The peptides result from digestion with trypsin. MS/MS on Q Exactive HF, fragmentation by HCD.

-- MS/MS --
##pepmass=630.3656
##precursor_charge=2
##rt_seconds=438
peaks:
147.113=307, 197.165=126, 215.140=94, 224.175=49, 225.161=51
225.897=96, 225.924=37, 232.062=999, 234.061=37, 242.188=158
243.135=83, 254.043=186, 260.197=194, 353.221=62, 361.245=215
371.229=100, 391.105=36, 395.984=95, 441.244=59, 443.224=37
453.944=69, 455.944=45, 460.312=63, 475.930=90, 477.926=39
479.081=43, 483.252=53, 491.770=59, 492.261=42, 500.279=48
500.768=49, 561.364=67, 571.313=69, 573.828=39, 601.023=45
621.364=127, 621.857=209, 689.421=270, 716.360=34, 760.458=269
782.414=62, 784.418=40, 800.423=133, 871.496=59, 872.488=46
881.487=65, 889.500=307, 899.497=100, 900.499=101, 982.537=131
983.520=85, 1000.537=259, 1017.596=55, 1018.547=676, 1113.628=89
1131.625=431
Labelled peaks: y1 (147.113), y2 (260.197), y3 (361.245), y4 (460.312), y5 (561.364), y7 (689.421), y8 (760.458), y9 (889.500), y10 (1018.547), y11 (1131.625), b2 (242.188), b3 (371.229), b4 (500.279), b5 (571.313), b8 (800.423), b9 (899.497), b10 (1000.537), b10(2+) (500.768), b11 (1113.628), y9-H2O (871.496), y9-NH3 (872.488), b2-H2O (224.175), b2-NH3 (225.161), b3-H2O (353.221), b4-NH3 (483.252), b8-H2O (782.414), b9-H2O (881.487), b9-H2O(2+) (441.244), b10-H2O (982.537), b10-NH3 (983.520), b10-H2O(2+) (491.770), b10-NH3(2+) (492.261), precursor-H2O(2+) (621.364), precursor-NH3(2+) (621.857), internal-TL (215.140), internal-LE (243.135), b9 13C (900.499)
Putative peptide: KLEEAGATVTLK 99%
Molecular formula: C55H98N14O19
Precursor error: +2.7 ppm
Observed mass: 1258.717 Da